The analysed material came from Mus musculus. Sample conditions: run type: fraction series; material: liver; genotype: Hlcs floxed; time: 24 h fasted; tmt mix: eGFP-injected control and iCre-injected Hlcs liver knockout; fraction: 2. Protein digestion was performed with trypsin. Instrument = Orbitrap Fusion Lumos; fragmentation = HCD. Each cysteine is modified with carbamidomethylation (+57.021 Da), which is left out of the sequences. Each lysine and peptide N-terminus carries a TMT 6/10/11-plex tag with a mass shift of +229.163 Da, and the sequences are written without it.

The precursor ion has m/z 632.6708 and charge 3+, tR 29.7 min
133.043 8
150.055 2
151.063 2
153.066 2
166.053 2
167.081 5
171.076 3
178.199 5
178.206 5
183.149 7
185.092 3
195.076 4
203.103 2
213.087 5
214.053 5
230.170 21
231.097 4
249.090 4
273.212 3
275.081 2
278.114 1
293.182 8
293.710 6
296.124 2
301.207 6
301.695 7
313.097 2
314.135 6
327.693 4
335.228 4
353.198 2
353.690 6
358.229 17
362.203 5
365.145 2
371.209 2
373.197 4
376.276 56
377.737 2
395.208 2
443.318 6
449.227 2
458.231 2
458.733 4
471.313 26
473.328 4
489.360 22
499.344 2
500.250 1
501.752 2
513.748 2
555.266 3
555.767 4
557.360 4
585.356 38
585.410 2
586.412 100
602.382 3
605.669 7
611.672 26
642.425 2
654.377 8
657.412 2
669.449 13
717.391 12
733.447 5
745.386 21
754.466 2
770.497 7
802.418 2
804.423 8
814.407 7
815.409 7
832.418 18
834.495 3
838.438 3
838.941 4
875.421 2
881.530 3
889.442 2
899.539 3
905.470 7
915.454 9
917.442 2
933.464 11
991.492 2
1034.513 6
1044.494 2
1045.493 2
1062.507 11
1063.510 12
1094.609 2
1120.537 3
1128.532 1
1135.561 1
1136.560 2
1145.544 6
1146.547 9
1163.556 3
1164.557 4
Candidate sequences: {"AGLNCSTETM(ox)PIK": "firm, 99%"}
PTMs: oxidation on M10
Molecular formula: C74[13C]8H140N18[15N]2O26S2
Calculated monoisotopic mass: 1894.9898 Da
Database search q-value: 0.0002
Protein match: Eukaryotic translation initiation factor 2 subunit 1 (Eif2s1, Q6ZWX6)
Precursor neutral mass: 1894.991 Da
Order not fixed by the main ion series: none
Fragment annotation: 133.043: C(cam) immonium, 203.103: internal TE-CO, 213.087: internal TE-H2O, 230.170: intact tag, 231.097: internal TE, 249.090: internal TM(ox), 273.212: a(1), 275.081: internal NC, 293.710: y(3)++, 301.207: b(1), 358.229: b(2), 376.276: y(1), 443.318: a(3), 471.313: b(3), 489.360: y(2), 557.360: a(4), 585.356: b(4), 586.412: y(3), 669.449: y(4)-CH4SO, 717.391: a(5), 733.447: y(4), 745.386: b(5), 770.497: y(5)-CH4SO, 804.423: a(6), 814.407: b(6)-H2O, 815.409: b(6)-H2O M+1, 832.418: b(6), 834.495: y(5), 899.539: y(6)-CH4SO, 905.470: a(7), 915.454: b(7)-H2O, 933.464: b(7), 1034.513: a(8), 1044.494: b(8)-H2O, 1045.493: b(8)-H2O M+1, 1062.507: b(8), 1063.510: b(8) M+1, 1135.561: a(9), 1136.560: a(9) M+1, 1145.544: b(9)-H2O, 1163.556: b(9)